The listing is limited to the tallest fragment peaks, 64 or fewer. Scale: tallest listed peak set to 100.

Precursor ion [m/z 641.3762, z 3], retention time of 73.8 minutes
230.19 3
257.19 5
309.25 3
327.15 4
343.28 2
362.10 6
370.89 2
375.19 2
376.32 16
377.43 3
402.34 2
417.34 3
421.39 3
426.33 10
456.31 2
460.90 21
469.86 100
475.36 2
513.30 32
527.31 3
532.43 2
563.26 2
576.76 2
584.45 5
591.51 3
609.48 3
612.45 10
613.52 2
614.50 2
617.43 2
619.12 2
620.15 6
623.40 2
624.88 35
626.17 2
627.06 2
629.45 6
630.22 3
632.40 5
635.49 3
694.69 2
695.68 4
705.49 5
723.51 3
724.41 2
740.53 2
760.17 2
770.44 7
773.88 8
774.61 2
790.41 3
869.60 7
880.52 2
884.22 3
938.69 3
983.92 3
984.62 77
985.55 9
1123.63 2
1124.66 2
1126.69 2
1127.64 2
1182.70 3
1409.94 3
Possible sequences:
1. (tmt)-IIQGEVDPTQVHK(tmt) 99%
Mods: a TMT 6/10/11-plex tag on the N-terminus and a TMT 6/10/11-plex tag on K13
Chemical formula: C80[13C]8H146N20[15N]2O25
Monoisotopic mass: 1921.1039 Da
Explained intensity: 73%
Backbone bonds with an ion: 11 of 12
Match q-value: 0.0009
Neutral mass: 1921.107 Da
Peptide ends: one end was not made by the enzyme
Residues whose order the peaks leave open: G4-E5
Matched peaks:
376.32 y1+
513.30 y2+
257.19 y2++
612.45 y3+
740.53 y4+
421.39 y5++
938.69 y6+
469.86 y6++
790.41 y12++
343.28 b1+
456.31 b2+
584.45 b3+
770.44 b5+
869.60 b6+
984.62 b7+
1182.70 b9+
1409.94 b11+
705.49 b11++
773.88 b12++
723.51 y4-NH3+
460.90 y6-H2O++
632.40 y9-H2O++
623.40 b4-H2O+
426.33 b6-H2O++
377.43 y1+ M+1
613.52 y3+ M+1
985.55 b7+ M+1

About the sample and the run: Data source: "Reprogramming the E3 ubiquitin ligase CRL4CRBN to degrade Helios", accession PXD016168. Taxon: Homo sapiens. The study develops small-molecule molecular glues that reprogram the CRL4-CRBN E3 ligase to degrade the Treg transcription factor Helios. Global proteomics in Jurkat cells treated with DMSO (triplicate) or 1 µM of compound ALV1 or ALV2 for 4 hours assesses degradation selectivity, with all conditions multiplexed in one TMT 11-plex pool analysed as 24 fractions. The sample: run type: fraction series; strain: Jurkat; material: cells; health: T-cell acute lymphoblastic leukemia cell line; time: 4 hours; tmt channels: vehicle (DMSO) x3, ALV1 1 µM, ALV2 1 µM; fraction: 22. Digestion protease: trypsin. For these measurements the instrument was Orbitrap Fusion Lumos and fragmentation was done by CID. The fragment scans are low resolution (about ±0.5 m/z).